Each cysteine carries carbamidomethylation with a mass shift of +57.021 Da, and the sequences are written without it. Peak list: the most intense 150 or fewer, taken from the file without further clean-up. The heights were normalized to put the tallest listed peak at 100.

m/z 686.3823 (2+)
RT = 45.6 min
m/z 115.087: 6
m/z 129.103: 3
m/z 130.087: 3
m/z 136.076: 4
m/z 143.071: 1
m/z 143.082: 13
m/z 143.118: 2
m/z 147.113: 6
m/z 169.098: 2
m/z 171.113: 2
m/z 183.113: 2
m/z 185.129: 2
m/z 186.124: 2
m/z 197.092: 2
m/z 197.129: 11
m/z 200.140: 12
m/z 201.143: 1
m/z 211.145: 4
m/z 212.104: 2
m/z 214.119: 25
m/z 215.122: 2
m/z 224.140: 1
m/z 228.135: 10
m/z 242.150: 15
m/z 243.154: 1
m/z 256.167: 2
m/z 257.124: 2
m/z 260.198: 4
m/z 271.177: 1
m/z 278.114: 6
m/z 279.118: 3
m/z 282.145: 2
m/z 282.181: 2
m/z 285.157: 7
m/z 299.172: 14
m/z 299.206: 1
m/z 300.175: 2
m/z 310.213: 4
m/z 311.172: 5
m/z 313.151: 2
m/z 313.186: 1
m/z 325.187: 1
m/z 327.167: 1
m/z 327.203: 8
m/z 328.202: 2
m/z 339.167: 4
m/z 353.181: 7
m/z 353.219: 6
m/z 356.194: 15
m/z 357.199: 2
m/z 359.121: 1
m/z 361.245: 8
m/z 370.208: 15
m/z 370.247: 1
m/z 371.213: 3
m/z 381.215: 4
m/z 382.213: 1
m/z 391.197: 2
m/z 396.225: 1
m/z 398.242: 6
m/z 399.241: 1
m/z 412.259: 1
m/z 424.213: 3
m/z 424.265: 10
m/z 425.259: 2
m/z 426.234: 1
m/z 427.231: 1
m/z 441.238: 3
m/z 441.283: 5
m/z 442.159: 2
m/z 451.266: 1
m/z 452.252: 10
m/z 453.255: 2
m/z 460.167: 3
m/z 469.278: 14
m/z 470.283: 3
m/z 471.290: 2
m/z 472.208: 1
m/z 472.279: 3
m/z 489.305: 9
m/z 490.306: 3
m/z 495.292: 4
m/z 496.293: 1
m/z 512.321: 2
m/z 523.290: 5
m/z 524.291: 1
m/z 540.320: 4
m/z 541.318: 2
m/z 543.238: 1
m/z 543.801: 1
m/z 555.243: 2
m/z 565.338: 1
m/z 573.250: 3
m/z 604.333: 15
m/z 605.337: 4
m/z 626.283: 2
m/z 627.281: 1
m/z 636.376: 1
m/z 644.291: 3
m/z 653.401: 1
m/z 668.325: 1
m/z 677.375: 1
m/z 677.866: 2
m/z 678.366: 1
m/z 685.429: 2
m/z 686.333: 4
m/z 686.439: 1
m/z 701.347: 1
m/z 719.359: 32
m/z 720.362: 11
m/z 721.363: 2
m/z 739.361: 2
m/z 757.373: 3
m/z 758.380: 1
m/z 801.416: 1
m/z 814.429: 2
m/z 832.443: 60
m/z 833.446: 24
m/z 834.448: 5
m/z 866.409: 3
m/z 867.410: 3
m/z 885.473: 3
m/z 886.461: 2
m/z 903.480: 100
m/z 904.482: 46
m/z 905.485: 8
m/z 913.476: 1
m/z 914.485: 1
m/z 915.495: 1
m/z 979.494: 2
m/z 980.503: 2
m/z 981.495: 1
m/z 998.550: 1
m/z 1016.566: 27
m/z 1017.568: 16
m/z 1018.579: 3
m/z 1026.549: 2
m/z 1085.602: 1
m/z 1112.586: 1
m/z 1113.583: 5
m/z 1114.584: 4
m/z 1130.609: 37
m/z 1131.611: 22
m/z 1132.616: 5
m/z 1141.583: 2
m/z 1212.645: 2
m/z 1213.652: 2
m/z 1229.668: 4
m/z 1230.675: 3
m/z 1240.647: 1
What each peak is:
- y1 +K, 147.113
- y2 +L, 260.198
- y3 +T, 361.245
- y4 +Q, 489.305
- y5 +D, 604.333
- y6 +D, 719.359
- y7 +L, 832.443
- y8 +A, 903.480
- y9 +L, 1016.566
- y10 +N, 1130.609
- y11 +V, 1229.668
- b2 +AA, 143.082
- b3 +V, 242.150
- b4 +N, 356.194
- b5 +L, 469.278
- b6 +A, 540.320
- b7 +L, 653.401
- y1-H2O, 129.103
- y1-NH3, 130.087
- y4-H2O, 471.290
- y4-NH3, 472.279
- y6-H2O, 701.347
- y7-H2O, 814.429
- y8-H2O, 885.473
- y8-NH3, 886.461
- y9-H2O, 998.550
- y10-NH3, 1113.583
- y11-NH3, 1212.645
- b3-H2O, 224.140
- b4-NH3, 339.167
- b5-H2O, 451.266
- b5-NH3, 452.252
- b6-NH3, 523.290
- b7-NH3, 636.376
- a2, 115.087
- a4, 328.202
- a5, 441.283
- a6, 512.321
- prec-H2O^2+, 677.375
- prec-NH3^2+, 677.866
- internal AV-CO, 143.118
- internal AV, 171.113
- internal LA, 185.129
- internal VN-CO, 186.124
- internal NL-CO, 200.140
- internal VN, 214.119
- internal NL, 228.135
- internal AVN, 285.157
- internal NLA, 299.172
- internal VNL, 327.203
- internal DDQ, 359.121
- internal AVNL, 398.242
- internal NLAL, 412.259
- internal DDQT, 460.167
- internal LDDQ, 472.208
- internal NL-CO isotope, 201.143
- internal VN isotope, 215.122
- b3 isotope, 243.154
- internal NLA isotope, 300.175
- b4 isotope, 357.199
- internal AVNL isotope, 399.241
- b5-NH3 isotope, 453.255
- b5 isotope, 470.283
- y4 isotope, 490.306
- b6-NH3 isotope, 524.291
- y5 isotope, 605.337
- prec-NH3^2+ isotope, 678.366
- y6 isotope, 720.362
- y6 2nd isotope, 721.363
- y7 isotope, 833.446
- y7 2nd isotope, 834.448
- y8 isotope, 904.482
- y8 2nd isotope, 905.485
- y9 isotope, 1017.568
- y9 2nd isotope, 1018.579
- y10-NH3 isotope, 1114.584
- y10 isotope, 1131.611
- y10 2nd isotope, 1132.616
- y11-NH3 isotope, 1213.652
- y11 isotope, 1230.675
Assignment: AAVNLALDDQTLK
ID confidence: secure, 99%
Formula: C59H102N16O21; Error: +6.9 ppm; Matched intensity: 80%; Bond coverage: 11 of 12; Protein's organism: Homo sapiens; Precursor neutral mass: 1370.750 Da

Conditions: The sample is from Homo sapiens. Peptides were fragmented with HCD.